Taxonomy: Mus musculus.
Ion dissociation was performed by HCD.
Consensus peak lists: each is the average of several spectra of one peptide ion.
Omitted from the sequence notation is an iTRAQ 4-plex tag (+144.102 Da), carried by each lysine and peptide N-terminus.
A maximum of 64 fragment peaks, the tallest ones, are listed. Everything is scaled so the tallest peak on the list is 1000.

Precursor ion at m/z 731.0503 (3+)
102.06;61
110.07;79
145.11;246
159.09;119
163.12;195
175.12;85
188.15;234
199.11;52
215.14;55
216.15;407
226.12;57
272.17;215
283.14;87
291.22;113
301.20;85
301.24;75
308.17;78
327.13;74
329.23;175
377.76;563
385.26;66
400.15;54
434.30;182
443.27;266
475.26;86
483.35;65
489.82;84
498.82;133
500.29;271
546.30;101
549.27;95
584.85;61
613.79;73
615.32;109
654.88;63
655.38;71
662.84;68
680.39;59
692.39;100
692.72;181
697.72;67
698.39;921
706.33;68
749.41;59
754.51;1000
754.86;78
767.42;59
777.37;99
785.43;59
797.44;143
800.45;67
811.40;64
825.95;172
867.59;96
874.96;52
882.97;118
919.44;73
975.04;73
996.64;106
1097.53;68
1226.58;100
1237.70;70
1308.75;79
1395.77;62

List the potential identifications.
AINGPTSAS[+79.9663]GDEIPKLPR (99%)

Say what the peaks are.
[(102.06, "E immonium"), (145.11, "tag ion"), (175.12, "y1+"), (188.15, "a1+"), (199.11, "int(PT)"), (216.15, "b1+"), (272.17, "y2+"), (301.24, "a2+"), (329.23, "b2+"), (377.76, "y5++"), (385.26, "y3+"), (434.30, "y6++"), (443.27, "b3+"), (483.35, "int(IPK)"), (489.82, "y7-H2O++"), (498.82, "y7++"), (500.29, "b4+"), (584.85, "y9++"), (654.88, "y11-H3PO4++"), (655.38, "y11-H3PO4++ isotope"), (680.39, "b6-H2O+"), (698.39, "b6+"), (754.51, "y5+"), (767.42, "b7-H2O+"), (785.43, "b7+"), (797.44, "y14-H3PO4++"), (825.95, "y15-H3PO4++"), (867.59, "y6+"), (882.97, "y16-H3PO4++"), (996.64, "y7+"), (1097.53, "b11-H3PO4+"), (1226.58, "b12-H3PO4+"), (1237.70, "y10-H3PO4+"), (1308.75, "y11-H3PO4+"), (1395.77, "y12-H3PO4+")]

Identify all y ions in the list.
y1, y2, y3, y5, y6, y7 and y9.

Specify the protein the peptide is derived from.
RNA-binding protein FXR1 (Fxr1, Q61584), residues 635 to 652.